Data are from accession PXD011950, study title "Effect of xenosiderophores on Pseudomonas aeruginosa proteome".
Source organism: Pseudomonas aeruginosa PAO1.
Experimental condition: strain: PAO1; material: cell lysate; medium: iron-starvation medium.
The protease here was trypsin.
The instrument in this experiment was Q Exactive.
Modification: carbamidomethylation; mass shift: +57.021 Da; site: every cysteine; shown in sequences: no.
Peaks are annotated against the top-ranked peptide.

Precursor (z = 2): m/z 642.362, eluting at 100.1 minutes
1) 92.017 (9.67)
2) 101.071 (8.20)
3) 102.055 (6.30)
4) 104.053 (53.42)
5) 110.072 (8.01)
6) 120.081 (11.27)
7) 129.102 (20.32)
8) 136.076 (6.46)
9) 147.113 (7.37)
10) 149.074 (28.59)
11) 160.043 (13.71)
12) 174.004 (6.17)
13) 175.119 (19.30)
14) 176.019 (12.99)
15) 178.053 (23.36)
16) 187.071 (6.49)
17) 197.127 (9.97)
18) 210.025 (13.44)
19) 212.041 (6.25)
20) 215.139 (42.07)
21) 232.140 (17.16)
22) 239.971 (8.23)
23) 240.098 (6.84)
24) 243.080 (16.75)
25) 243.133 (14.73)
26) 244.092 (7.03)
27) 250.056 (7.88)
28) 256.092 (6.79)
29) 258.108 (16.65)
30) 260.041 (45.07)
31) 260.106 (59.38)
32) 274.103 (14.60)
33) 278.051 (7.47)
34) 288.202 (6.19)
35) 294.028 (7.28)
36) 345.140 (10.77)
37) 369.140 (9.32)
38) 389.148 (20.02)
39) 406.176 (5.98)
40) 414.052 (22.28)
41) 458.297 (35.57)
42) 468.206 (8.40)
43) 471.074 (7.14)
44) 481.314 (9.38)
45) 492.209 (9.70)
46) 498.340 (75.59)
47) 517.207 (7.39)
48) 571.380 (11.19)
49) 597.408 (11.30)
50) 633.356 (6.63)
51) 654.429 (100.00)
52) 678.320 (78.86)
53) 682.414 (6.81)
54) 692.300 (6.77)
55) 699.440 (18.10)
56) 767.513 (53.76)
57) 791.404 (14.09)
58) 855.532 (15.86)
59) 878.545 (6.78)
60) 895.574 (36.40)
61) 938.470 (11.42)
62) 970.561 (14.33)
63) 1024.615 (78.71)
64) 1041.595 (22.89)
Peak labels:
175.119: y1
288.202: y2
498.340: y4
597.408: y5
654.429: y6
767.513: y7
895.574: y8
1024.615: y9
260.106: b2
389.148: b3
517.207: b4
481.314: y4-NH3
878.545: y8-NH3
243.080: b2-NH3
633.356: p-H2O 2+
197.127: int VP
240.098: int QE-H2O
258.108: int QE
101.071: imm. Q
102.055: imm. E
104.053: imm. M
Ranked matches: {"MQEQLGVPLLR": "99%"}
PTMs: none | Theoretical neutral mass: 1282.7067 Da | Intensity explained: 48% | Bond coverage: 8 of 10 | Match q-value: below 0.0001 | Protein's organism: Pseudomonas aeruginosa
Probably co-isolated: ELADGVQLPTLK (2+), giving y1 147.113, b2 243.133, y4 458.297, y5 571.380, y6 699.440, y8 855.532, y9 970.561, y10 1041.595